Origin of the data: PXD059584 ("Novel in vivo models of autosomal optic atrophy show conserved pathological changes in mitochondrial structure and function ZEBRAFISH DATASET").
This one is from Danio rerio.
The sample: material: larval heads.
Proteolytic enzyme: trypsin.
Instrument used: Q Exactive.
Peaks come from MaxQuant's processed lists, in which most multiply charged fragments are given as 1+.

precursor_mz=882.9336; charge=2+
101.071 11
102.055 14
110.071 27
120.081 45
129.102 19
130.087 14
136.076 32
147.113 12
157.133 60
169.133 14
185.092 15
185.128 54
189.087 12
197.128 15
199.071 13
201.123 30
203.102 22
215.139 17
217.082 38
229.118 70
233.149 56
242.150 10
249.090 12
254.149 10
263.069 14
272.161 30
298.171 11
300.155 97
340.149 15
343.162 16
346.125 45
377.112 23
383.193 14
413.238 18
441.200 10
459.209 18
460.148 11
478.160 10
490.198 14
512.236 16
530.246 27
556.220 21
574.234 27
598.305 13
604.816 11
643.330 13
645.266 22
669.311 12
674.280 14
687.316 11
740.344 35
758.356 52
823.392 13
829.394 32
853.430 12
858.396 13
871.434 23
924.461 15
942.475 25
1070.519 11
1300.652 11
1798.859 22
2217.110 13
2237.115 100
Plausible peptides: {"ALSEELDLALNDM[Oxidation]TTL": "high"}
Mods: oxidation on M13 | Calculated monoisotopic mass: 1763.8499 Da | Precursor mass error: +1.6 ppm | Share of listed intensity explained: 48% | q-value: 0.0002 | Observed mass: 1763.853 Da | Stretches of unproven order: A1-L2, L10-T14, T15-L16
Explained peaks:
102.055	imm(E)
157.133	a2
185.128	b2
215.139	y2-H2O
233.149	y2
254.149	b3-H2O
272.161	b3
300.155	internal DLA
343.162	internal LND
346.125	internal SEE
377.112	internal NDM[Oxidation]
383.193	b4-H2O
413.238	internal LDLA
459.209	internal LSEE
478.160	internal NDM[Oxidation]T
490.198	internal LNDM[Oxidation]
512.236	b5-H2O
530.246	b5
643.330	b6
740.344	b7-H2O
758.356	b7
823.392	y7
853.430	b8-H2O
871.434	b8
924.461	b9-H2O
942.475	b9